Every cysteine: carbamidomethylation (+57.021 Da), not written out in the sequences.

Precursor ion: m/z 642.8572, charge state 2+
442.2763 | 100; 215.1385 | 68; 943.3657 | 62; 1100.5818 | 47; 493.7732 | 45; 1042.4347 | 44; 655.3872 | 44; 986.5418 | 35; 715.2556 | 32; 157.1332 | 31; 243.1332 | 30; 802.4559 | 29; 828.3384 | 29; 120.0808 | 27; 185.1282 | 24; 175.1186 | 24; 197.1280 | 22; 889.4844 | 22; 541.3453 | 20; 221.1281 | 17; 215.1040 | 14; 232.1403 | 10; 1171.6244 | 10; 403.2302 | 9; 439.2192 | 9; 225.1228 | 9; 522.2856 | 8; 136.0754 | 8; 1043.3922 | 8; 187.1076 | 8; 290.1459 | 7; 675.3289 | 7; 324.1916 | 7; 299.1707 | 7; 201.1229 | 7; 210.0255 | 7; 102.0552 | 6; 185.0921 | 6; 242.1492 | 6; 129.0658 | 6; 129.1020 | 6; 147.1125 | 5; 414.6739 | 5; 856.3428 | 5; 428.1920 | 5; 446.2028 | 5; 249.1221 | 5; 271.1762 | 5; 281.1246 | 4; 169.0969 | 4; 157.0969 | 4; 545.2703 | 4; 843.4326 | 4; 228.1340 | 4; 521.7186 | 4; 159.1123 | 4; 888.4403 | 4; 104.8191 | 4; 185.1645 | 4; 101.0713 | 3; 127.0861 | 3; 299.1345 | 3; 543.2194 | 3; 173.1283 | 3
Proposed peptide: LAGGPSFNVPLGR
Match probability: 99%
Mods: none; Matched intensity: 55%; Order not fixed by the main ion series: P10-L11
Fragment annotation:
* 101.0713 = int(AG-28)
* 120.0808 = imm F
* 129.0658 = int(AG)
* 157.0969 = int(PS-28)
* 157.1332 = a2
* 175.1186 = y1
* 185.0921 = int(PS)
* 185.1282 = b2
* 197.1280 = int(VP)
* 232.1403 = y2
* 242.1492 = b3
* 271.1762 = a4
* 299.1345 = int(GGPS)
* 299.1707 = b4
* 442.2763 = y4
* 446.2028 = int(PSFN)
* 493.7732 = y9^2+
* 522.2856 = y10^2+
* 541.3453 = y5
* 545.2703 = int(PSFNV)
* 655.3872 = y6
* 802.4559 = y7
* 843.4326 = b9
* 889.4844 = y8
* 986.5418 = y9
* 1100.5818 = y11
* 1171.6244 = y12

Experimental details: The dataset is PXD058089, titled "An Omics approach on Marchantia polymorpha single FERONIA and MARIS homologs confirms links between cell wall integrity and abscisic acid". Taxonomy: Marchantia polymorpha. Sample details: run type: fraction series; material: thallus with rhizoids; pooled conditions: Tak-1, Tak-2, Mpfer-1, Mpmri-1; extract: strong cation exchange fractionation; fraction: SCX fraction 6. The protease used was trypsin. Which instrument and fragmentation? Q Exactive Plus and HCD.